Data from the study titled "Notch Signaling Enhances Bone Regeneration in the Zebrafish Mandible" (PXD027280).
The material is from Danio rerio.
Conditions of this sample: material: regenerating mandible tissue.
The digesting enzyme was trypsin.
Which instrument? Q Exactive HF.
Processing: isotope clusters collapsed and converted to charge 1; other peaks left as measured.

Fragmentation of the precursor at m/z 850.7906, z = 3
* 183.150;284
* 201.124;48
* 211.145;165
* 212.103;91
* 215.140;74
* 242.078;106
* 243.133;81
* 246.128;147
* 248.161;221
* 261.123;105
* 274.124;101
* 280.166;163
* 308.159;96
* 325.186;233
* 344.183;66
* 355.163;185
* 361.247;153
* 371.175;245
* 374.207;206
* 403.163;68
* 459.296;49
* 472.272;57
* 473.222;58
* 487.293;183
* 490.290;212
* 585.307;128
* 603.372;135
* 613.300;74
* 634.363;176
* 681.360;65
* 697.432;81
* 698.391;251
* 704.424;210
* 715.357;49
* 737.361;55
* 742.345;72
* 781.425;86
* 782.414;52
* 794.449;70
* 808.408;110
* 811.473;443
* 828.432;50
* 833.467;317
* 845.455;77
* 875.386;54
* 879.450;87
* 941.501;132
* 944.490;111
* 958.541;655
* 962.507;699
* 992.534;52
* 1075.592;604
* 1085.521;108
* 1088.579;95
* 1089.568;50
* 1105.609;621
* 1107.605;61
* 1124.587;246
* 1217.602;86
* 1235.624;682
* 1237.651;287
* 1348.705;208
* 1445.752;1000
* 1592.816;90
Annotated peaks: 248.161 is y_2 +TK | 361.247 is y_3 +I | 490.290 is y_4 +E | 603.372 is y_5 +L | 704.424 is y_6 +T | 833.467 is y_7 +E | 962.507 is y_8 +E | 1075.592 is y_9 +L | 1235.624 is y_10 +C[Carbamidomethyl] | 1348.705 is y_11 +L | 1445.752 is y_12 +P | 1592.816 is y_13 +F | 212.103 is b_2 +NP | 325.186 is b_3 +L | 585.307 is b_5 +PY | 698.391 is b_6 +I | 811.473 is b_7 +I | 958.541 is b_8 +F | 1105.609 is b_9 +F | 472.272 is y_4-H2O | 944.490 is y_8-H2O | 1217.602 is y_10-H2O | 308.159 is b_3-NH3 | 681.360 is b_6-NH3 | 794.449 is b_7-NH3 | 1088.579 is b_9-NH3 | 183.150 is internal-PL-CO | 211.145 is internal-PL | 215.140 is internal-TL | 243.133 is internal-LE | 246.128 is internal-LC[Carbamidomethyl]-CO | 261.123 is internal-PY | 274.124 is internal-LC[Carbamidomethyl] | 344.183 is internal-ETL | 371.175 is internal-PLC[Carbamidomethyl] | 374.207 is internal-LPY | 403.163 is internal-C[Carbamidomethyl]LE | 473.222 is internal-LEET | 487.293 is internal-LPYI | 613.300 is internal-PLC[Carbamidomethyl]LE | 634.363 is internal-PYIIF | 697.432 is internal-PLPYII | 742.345 is internal-PLC[Carbamidomethyl]LEE | 781.425 is internal-PYIIFF
Sequence: NPLPYIIFFPLC[Carbamidomethyl]LEETLEITK
ID confidence: almost certain
Alternatives: none in contention
Modified residues: carbamidomethylation on C12 | Calculated mass: 2549.3491 Da | Mass error: +0.3 ppm | Protein match: Alpha-2 macroglobulin-like protein (a2m2e, B8QSI4) | Measured neutral mass: 2549.350 Da | Order not fixed by the main ion series: N1-P2, P4-Y5, T20-K21